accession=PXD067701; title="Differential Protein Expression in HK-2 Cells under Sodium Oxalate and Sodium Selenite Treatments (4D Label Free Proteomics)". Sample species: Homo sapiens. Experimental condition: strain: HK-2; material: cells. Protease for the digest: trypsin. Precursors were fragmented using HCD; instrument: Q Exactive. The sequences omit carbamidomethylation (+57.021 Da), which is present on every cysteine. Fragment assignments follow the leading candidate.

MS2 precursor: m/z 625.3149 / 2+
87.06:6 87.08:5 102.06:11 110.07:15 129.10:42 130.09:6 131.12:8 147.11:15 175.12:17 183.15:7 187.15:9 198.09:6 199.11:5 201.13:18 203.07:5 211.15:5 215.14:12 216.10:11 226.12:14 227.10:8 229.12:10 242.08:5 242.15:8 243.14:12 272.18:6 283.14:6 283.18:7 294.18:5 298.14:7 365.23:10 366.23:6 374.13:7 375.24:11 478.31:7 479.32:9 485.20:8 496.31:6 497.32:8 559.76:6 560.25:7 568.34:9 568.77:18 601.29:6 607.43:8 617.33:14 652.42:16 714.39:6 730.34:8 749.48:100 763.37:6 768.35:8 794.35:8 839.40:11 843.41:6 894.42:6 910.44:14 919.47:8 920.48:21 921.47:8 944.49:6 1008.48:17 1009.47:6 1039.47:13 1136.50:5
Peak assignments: y1 +R 175.12, y6 768.35, y7 +A 839.40, y8 +A 910.44, y9 +E 1039.47, y10 +P 1136.50, y10²⁺ 568.77, b2 +LP 211.15, y10-H2O²⁺ 559.76, y10-NH3²⁺ 560.25, a2 183.15, imm(E) 102.06
Proposed peptide: LPEAASYDEVR [high, 99%]
Chemical formula: C54H84N14O20
Precursor mass error: +13.3 ppm
Explained intensity: 17%
Bond coverage: 6 of 10
Protein match: DNA-directed RNA polymerase I subunit RPA1 (POLR1A, O95602)
Location: 833-843
Observed mass: 1248.615 Da
Order not shown by the fragments: S6-V10